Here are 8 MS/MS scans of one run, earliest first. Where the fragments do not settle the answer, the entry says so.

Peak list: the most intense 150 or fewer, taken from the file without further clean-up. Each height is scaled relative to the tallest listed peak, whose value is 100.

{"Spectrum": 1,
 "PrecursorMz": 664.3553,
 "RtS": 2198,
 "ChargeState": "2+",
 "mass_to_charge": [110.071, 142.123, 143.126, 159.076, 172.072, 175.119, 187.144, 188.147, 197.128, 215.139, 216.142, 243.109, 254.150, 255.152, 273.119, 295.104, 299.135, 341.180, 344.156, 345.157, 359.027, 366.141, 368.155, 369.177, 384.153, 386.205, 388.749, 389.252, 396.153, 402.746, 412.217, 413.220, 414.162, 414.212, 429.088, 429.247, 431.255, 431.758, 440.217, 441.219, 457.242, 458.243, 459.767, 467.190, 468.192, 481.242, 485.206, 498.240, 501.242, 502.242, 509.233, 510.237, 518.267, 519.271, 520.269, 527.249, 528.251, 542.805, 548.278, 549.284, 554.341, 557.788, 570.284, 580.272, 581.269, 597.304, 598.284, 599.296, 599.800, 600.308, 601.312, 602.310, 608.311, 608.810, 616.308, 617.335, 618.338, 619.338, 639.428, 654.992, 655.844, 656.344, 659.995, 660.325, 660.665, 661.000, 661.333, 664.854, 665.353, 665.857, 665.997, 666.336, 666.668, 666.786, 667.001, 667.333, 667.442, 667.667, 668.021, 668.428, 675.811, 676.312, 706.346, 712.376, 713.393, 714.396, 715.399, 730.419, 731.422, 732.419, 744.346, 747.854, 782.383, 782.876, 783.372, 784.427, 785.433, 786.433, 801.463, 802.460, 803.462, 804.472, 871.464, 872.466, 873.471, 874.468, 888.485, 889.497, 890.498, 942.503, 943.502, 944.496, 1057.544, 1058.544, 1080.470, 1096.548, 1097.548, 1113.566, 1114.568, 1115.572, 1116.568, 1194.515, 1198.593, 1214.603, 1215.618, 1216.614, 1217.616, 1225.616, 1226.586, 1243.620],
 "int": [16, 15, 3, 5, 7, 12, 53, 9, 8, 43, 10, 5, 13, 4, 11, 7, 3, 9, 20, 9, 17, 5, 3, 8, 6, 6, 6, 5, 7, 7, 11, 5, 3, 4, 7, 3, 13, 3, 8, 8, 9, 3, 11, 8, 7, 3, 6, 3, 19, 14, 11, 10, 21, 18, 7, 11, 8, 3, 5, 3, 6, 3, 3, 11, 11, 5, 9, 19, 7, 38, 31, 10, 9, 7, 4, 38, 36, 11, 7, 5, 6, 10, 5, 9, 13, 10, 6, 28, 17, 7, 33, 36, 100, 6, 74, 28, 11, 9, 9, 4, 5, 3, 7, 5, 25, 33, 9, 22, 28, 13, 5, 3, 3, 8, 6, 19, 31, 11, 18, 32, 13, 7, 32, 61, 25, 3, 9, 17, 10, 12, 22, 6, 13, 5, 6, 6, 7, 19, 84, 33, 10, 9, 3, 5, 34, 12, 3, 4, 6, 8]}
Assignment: unknown
Precursor neutral mass: 1326.696 Da

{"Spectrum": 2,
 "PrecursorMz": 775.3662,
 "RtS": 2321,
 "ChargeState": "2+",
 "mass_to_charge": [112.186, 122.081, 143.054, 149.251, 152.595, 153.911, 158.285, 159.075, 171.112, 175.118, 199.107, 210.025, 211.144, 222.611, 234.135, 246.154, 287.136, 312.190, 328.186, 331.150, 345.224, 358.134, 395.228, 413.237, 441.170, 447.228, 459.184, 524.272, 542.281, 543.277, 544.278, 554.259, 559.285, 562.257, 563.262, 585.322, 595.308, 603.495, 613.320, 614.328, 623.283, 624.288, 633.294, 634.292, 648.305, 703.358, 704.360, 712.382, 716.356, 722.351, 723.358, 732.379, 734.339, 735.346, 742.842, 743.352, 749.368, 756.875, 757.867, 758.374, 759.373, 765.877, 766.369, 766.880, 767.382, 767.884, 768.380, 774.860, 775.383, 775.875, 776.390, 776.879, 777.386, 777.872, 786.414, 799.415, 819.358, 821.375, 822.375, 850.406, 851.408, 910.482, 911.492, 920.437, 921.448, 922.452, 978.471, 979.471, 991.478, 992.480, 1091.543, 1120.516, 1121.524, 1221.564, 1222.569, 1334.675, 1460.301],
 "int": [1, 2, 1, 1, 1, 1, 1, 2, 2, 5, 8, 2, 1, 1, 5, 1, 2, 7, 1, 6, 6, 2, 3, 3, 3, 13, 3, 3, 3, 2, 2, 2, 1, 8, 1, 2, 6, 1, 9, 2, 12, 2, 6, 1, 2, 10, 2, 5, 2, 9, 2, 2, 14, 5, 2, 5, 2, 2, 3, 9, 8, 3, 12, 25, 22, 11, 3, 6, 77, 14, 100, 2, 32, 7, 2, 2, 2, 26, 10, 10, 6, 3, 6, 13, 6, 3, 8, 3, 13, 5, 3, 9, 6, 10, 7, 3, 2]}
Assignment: TGAGGDLQQVTEM(+15.99)AR [very high]
Backbone bonds with an ion: 9 of 14
Precursor neutral mass: 1548.718 Da
Residues the ladder does not order: T1-G2, A3-G4, G5-D6, T11-M13
Labelled peaks: 159.075 b2, 175.118 y1, 246.154 y2, 287.136 b4, 441.170 b6-H2O, 459.184 b6, 554.259 b7-H2O, 559.285 y5-CH4SO, 623.283 y5, 624.288 y5 isotope, 722.351 y6, 723.358 y6 isotope, 766.369 p-H2O^2, 786.414 y7-CH4SO, 850.406 y7, 851.408 y7 isotope, 978.471 y8, 979.471 y8 isotope, 1091.543 y9

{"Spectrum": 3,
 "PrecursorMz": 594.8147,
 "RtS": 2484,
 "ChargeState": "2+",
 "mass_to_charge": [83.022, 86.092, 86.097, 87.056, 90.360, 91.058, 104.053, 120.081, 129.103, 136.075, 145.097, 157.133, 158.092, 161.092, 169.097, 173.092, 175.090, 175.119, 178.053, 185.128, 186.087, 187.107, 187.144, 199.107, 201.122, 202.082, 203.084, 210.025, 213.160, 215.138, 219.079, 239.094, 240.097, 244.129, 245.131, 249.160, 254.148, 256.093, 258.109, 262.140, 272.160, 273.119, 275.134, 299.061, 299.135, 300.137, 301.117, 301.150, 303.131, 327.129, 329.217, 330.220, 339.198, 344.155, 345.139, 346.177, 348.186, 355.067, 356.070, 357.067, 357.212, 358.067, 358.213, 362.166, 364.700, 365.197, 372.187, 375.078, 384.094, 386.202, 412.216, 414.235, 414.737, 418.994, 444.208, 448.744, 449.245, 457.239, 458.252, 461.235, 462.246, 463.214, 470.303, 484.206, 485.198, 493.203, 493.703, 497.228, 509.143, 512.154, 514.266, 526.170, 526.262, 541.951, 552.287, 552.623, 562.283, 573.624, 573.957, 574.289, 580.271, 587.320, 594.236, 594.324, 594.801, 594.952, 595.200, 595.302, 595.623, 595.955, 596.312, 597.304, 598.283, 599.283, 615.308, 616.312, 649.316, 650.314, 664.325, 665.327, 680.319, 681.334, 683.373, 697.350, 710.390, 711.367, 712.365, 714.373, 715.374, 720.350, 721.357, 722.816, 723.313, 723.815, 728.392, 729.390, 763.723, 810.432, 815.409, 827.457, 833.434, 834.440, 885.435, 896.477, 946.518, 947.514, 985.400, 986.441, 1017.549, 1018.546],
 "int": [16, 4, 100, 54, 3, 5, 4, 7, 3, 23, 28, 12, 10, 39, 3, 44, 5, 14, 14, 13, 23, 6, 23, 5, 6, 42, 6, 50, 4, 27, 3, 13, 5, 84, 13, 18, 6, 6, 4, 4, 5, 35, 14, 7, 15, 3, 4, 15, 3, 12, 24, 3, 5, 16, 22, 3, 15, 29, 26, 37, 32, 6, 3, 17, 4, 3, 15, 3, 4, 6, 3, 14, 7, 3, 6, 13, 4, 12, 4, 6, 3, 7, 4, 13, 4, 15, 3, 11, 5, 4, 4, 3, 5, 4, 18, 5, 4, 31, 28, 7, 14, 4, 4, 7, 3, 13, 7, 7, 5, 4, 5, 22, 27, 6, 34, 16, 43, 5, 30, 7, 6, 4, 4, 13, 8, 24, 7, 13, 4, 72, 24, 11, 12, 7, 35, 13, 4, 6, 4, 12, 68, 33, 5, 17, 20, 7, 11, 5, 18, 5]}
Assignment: ITGNASAIVSNAA [very high]
Backbone bonds with an ion: 9 of 12
Precursor neutral mass: 1187.615 Da
Residues the ladder does not order: I1-T2, S6-A7
Labelled peaks: 86.097 L/I immonium, 87.056 N immonium, 161.092 y2, 187.144 a2, 215.138 b2, 254.148 b3-H2O, 258.109 y3-NH3, 272.160 b3, 273.119 internal TGN, 275.134 y3, 301.150 internal VSN, 344.155 y4-H2O, 345.139 y4-NH3, 362.166 y4, 372.187 internal VSNA, 386.202 b4, 414.235 internal IVSN, 444.208 y5-NH3, 457.239 b5, 461.235 y5, 526.262 b6-H2O, 598.283 b7-NH3, 599.283 b7-NH3 isotope, 615.308 b7, 616.312 b7 isotope, 711.367 b8-NH3, 712.365 b8-NH3 isotope, 714.373 y8-H2O, 715.374 y8-H2O isotope, 728.392 b8, 729.390 b8 isotope, 810.432 b9-NH3, 827.457 b9, 896.477 b10-H2O

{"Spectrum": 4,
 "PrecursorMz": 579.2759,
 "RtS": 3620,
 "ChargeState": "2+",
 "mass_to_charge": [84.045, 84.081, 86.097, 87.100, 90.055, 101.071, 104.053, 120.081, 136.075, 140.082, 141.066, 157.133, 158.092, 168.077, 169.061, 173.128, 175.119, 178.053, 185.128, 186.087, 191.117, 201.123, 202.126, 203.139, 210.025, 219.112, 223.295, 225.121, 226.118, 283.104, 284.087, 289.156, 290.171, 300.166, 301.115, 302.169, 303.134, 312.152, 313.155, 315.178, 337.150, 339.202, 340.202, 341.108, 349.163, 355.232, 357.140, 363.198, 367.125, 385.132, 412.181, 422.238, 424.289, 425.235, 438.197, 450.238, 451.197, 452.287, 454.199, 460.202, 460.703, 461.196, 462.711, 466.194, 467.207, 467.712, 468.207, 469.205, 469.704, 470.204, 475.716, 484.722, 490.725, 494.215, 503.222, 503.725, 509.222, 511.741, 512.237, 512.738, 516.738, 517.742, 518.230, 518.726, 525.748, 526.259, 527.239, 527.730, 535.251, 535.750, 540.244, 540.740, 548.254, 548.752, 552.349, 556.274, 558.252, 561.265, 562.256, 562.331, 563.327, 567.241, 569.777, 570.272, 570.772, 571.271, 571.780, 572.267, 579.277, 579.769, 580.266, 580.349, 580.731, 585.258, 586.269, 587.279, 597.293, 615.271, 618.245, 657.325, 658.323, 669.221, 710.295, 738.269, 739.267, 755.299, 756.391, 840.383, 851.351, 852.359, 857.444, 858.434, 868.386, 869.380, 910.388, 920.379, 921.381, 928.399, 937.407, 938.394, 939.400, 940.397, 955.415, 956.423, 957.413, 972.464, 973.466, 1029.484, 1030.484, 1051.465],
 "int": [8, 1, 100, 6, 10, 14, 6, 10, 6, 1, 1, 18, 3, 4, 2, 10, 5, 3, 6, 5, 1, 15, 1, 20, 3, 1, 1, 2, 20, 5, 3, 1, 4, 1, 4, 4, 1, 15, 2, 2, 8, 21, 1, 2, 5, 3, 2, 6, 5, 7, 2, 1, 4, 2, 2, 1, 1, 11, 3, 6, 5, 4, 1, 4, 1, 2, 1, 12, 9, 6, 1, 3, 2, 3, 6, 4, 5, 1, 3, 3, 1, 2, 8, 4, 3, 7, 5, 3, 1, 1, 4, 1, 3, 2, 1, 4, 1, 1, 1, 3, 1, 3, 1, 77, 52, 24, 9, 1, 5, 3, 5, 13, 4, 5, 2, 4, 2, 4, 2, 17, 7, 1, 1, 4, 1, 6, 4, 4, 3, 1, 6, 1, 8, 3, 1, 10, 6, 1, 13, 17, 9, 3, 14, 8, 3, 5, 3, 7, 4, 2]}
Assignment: no peptide assigned
Precursor neutral mass: 1156.537 Da

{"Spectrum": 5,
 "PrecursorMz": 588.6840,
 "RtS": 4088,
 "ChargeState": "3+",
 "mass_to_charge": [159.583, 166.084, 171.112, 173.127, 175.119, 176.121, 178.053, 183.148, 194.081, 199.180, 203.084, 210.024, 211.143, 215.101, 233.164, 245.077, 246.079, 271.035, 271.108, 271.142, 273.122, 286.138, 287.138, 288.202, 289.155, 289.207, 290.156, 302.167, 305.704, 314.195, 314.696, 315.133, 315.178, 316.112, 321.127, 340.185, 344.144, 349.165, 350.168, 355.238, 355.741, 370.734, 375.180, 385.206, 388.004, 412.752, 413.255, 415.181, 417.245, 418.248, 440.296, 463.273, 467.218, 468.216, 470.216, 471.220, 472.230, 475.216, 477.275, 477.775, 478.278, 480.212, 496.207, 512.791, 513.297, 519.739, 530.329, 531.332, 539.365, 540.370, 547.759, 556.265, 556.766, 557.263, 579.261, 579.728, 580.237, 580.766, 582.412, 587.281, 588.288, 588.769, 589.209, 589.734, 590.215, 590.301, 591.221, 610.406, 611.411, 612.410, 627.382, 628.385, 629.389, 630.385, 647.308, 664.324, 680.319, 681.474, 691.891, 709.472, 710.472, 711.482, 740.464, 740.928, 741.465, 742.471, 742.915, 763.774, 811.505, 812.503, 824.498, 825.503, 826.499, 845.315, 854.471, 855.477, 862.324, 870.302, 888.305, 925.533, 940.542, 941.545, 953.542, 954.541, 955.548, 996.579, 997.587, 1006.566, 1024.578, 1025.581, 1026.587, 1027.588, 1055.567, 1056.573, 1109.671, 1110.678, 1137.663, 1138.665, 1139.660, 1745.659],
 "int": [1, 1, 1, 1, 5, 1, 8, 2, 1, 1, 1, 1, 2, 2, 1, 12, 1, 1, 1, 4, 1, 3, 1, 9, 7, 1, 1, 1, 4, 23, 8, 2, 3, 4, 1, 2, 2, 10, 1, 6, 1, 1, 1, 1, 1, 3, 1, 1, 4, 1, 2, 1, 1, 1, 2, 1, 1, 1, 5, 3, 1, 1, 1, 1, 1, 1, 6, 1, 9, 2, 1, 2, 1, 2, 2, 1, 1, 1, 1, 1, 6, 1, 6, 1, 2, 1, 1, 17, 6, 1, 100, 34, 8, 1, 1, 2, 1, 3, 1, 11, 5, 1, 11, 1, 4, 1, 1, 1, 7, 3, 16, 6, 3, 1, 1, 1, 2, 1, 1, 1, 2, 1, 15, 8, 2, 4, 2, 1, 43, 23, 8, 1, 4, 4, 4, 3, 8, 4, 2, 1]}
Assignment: RLGIVAVDEAIPLELR [very high]
Backbone bonds with an ion: 12 of 15
Precursor neutral mass: 1763.030 Da
Residues the ladder does not order: R1-I4
Labelled peaks: 171.112 internal LG, 175.119 y1, 176.121 y1 isotope, 183.148 internal IP-CO, 211.143 internal IP, 215.101 internal VD, 245.077 internal DE, 246.079 internal DE isotope, 286.138 internal AVD, 287.138 internal AVD isotope, 288.202 y2, 289.207 y2 isotope, 305.704 b6^2, 314.195 y5^2, 314.696 y5^2 isotope, 316.112 internal DEA, 340.185 internal PLE, 344.144 internal VDE, 355.238 b7^2, 355.741 b7^2 isotope, 370.734 y6^2, 385.206 internal VAVD, 412.752 b8^2, 413.255 b8^2 isotope, 415.181 internal AVDE, 417.245 y3, 418.248 y3 isotope, 440.296 b4, 477.275 b9^2, 477.775 b9^2 isotope, 478.278 b9^2 2nd isotope, 512.791 b10^2, 513.297 b10^2 isotope, 530.329 y4, 531.332 y4 isotope, 539.365 b5, 540.370 b5 isotope, 582.412 a6, 610.406 b6, 611.411 b6 isotope, 612.410 b6 2nd isotope, 627.382 y5, 628.385 y5 isotope, 629.389 y5 2nd isotope, 681.474 a7, 709.472 b7, 710.472 b7 isotope, 740.464 y6, 741.465 y6 isotope, 742.471 y6 2nd isotope, 811.505 y7, 812.503 y7 isotope, 824.498 b8, 825.503 b8 isotope, 826.499 b8 2nd isotope, 940.542 y8, 941.545 y8 isotope, 953.542 b9, 954.541 b9 isotope, 955.548 b9 2nd isotope, 996.579 a10, 997.587 a10 isotope, 1006.566 b10-H2O, 1024.578 b10, 1025.581 b10 isotope, 1026.587 b10 2nd isotope, 1027.588 b10 3rd isotope, 1055.567 y9, 1056.573 y9 isotope, 1109.671 a11, 1110.678 a11 isotope, 1137.663 b11, 1138.665 b11 isotope, 1139.660 b11 2nd isotope

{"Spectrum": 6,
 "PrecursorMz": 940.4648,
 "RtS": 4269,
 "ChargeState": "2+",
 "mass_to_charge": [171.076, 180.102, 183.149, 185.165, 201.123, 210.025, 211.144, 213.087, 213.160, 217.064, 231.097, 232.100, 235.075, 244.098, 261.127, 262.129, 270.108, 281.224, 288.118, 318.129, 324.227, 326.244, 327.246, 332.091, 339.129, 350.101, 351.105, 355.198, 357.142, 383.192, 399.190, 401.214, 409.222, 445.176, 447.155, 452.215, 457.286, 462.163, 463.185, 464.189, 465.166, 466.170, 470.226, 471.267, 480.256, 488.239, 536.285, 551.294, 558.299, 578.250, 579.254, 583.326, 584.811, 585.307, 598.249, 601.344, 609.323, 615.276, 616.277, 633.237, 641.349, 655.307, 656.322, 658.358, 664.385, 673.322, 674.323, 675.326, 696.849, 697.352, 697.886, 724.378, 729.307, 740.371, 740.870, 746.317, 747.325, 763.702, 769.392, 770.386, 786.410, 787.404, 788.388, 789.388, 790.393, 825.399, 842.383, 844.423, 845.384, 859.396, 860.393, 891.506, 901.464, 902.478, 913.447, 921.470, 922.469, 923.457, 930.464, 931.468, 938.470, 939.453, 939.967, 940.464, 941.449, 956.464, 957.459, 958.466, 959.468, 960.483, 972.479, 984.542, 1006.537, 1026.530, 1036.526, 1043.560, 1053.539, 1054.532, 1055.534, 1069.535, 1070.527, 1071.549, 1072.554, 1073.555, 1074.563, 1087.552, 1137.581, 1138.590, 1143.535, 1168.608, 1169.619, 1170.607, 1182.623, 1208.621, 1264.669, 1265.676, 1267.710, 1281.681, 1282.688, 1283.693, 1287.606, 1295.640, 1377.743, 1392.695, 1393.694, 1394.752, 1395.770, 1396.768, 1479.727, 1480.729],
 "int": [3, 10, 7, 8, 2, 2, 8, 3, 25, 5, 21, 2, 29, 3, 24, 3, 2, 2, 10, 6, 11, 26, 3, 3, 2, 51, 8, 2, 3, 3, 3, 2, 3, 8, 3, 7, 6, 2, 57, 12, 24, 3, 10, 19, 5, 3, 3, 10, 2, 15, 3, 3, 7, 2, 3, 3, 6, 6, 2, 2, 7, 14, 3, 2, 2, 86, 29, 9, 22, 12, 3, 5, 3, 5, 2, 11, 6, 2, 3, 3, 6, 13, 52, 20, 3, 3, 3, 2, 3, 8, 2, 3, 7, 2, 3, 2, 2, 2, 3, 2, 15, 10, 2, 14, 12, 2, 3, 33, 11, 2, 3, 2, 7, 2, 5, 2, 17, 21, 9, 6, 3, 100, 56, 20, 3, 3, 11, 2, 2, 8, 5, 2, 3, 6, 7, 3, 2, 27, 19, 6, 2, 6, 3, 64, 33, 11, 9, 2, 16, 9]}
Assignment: EGTLSPSAMDNLIAAAYR [very high]
Backbone bonds with an ion: 12 of 17
Precursor neutral mass: 1878.915 Da
Residues the ladder does not order: E1-T3, N11-L12, A16-R18
Labelled peaks: 270.108 b3-H2O, 288.118 b3, 383.192 b4-H2O, 409.222 y3, 470.226 b5-H2O, 480.256 y4, 488.239 b5, 551.294 y5, 664.385 y6, 696.849 y13^2, 697.352 y13^2 isotope, 740.371 y14^2, 740.870 y14^2 isotope, 788.388 y15-NH3^2, 891.506 y8, 940.464 p^2, 1006.537 y9, 1137.581 y10, 1138.590 y10 isotope, 1208.621 y11, 1295.640 y12, 1392.695 y13, 1393.694 y13 isotope, 1479.727 y14, 1480.729 y14 isotope

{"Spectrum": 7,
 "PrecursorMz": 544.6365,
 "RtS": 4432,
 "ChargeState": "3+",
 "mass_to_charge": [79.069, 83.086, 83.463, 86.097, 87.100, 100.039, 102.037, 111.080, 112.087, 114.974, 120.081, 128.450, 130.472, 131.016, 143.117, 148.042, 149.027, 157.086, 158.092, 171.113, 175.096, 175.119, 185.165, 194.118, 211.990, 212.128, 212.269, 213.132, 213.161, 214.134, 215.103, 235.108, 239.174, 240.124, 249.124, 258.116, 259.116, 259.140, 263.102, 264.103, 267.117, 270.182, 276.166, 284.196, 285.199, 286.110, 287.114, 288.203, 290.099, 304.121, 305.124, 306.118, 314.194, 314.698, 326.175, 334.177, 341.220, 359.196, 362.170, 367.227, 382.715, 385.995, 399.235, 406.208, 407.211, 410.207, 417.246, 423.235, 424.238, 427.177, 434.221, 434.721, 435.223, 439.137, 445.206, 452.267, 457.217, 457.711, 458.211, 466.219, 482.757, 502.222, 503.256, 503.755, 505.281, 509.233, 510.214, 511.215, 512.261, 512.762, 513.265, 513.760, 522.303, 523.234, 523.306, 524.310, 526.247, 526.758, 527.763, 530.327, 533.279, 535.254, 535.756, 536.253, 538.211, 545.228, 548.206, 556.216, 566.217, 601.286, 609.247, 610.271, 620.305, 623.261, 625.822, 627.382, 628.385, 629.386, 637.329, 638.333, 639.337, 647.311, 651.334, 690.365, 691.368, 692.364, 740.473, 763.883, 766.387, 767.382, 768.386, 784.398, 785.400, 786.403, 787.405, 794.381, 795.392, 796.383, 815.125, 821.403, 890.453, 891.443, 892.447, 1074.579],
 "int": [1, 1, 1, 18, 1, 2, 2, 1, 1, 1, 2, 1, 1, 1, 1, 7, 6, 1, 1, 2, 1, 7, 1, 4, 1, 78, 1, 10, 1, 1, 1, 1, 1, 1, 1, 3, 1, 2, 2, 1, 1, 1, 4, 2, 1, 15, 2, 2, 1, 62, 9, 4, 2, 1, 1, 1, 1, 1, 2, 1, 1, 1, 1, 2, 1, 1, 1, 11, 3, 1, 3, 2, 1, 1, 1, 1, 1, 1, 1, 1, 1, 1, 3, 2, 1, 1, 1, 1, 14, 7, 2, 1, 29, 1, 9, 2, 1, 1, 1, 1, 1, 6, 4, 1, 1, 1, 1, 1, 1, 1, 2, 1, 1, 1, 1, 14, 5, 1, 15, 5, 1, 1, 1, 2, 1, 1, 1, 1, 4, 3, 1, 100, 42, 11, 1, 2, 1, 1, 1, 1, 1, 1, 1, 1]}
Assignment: LGIVAVDEAIPLELR with an aluminium ion in place of three protons (+23.958 Da); the site is not settled [low]
Precursor neutral mass: 1630.888 Da
Labelled peaks: 86.097 L/I immonium, 87.100 L/I immonium isotope, 112.087 R-NH3 immonium, 143.117 a2, 158.092 y1-NH3, 171.113 b2, 175.119 y1, 284.196 b3, 285.199 b3 isotope, 288.203 y2, 314.194 y5^2, 314.698 y5^2 isotope, 399.235 y3-H2O, 417.246 y3, 482.757 y8^2, 530.327 y4, 627.382 y5, 628.385 y5 isotope, 629.386 y5 2nd isotope, 740.473 y6, 821.403 b8

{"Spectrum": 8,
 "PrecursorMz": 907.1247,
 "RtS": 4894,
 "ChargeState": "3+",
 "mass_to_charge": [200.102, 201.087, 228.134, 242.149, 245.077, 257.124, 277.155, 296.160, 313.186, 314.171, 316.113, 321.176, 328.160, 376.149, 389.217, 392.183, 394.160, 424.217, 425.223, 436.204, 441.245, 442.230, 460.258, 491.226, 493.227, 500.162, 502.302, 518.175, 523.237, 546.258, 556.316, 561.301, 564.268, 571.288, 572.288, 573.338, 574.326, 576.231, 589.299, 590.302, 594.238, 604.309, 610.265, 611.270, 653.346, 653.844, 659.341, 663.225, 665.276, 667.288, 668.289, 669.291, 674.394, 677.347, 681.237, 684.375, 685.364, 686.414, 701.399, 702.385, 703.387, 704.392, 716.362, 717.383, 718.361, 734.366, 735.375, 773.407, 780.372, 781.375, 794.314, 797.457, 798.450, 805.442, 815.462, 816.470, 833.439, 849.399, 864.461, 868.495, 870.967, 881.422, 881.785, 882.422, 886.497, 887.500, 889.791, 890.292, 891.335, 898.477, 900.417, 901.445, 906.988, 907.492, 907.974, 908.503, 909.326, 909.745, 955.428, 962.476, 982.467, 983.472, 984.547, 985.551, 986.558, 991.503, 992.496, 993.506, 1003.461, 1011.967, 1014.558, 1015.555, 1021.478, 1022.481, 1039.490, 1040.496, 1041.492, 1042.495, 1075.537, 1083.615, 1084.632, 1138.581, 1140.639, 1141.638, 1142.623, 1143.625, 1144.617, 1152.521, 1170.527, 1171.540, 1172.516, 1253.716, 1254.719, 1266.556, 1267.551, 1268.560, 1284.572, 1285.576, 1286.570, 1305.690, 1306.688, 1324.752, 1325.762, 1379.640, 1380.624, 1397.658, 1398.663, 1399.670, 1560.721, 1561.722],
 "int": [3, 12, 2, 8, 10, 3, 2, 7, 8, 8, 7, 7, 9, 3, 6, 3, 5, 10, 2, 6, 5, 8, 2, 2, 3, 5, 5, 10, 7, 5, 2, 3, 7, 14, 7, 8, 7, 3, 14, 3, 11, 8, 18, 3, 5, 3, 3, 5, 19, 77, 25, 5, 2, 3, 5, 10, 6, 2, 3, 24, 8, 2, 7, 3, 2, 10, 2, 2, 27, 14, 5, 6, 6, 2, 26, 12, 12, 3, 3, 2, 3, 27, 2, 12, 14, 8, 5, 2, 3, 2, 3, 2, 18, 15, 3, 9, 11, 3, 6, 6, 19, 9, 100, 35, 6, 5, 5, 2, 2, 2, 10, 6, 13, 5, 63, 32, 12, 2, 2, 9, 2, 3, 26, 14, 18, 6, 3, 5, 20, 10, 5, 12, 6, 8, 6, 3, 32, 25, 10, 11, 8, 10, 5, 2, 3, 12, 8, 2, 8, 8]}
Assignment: EALQFLLAQQYLNM(+15.99)GTTIGSSDSSK with an M+1 precursor [high]
Backbone bonds with an ion: 19 of 24
Precursor neutral mass: 2718.352 Da (M+1 peak)
Residues the ladder does not order: E1-A2, L12-M14, S23-K25
Labelled peaks: 200.102 internal AQ, 201.087 b2, 228.134 internal LN, 242.149 internal LQ, 257.124 internal QQ, 277.155 internal YL, 296.160 b3-H2O, 313.186 internal ALQ, 314.171 b3, 321.176 y3, 328.160 internal AQQ, 389.217 internal LQF, 424.217 b4-H2O, 425.223 b4-H2O isotope, 436.204 y4, 441.245 internal LAQQ, 442.230 b4, 460.258 internal ALQF, 491.226 internal AQQY, 502.302 internal LQFL, 523.237 y5, 561.301 a5, 571.288 b5-H2O, 572.288 b5-H2O isotope, 589.299 b5, 590.302 b5 isotope, 610.265 y6, 611.270 y6 isotope, 667.288 y7, 668.289 y7 isotope, 669.291 y7 2nd isotope, 684.375 b6-H2O, 685.364 b6-NH3, 702.385 b6, 703.387 b6 isotope, 704.392 b6 2nd isotope, 780.372 y8, 781.375 y8 isotope, 797.457 b7-H2O, 798.450 b7-NH3, 815.462 b7, 816.470 b7 isotope, 868.495 b8-H2O, 881.422 y9, 882.422 y9 isotope, 886.497 b8, 887.500 b8 isotope, 982.467 y10, 983.472 y10 isotope, 1014.558 b9, 1015.555 b9 isotope, 1021.478 y11-H2O, 1022.481 y11-H2O isotope, 1039.490 y11, 1040.496 y11 isotope, 1041.492 y11 2nd isotope, 1042.495 y11 3rd isotope, 1142.623 b10, 1143.625 b10 isotope, 1305.690 b11, 1306.688 b11 isotope

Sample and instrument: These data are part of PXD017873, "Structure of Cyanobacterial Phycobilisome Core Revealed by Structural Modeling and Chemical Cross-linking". In terms of species, the sample is from Synechocystis sp. PCC 6803 substr. GT-S. The study aims to model the structure of the cyanobacterial phycobilisome core and its coupling to the photosystems. Isolated phycobilisome core preparations were cross-linked with an isotope-coded cross-linker, and the cross-links were identified by mass spectrometry. The cross-link restraints were combined with homology modeling. Conditions of this sample: treatment: BS3 chemical cross-linking. Digestion protease: trypsin. The instrument was Q Exactive HF.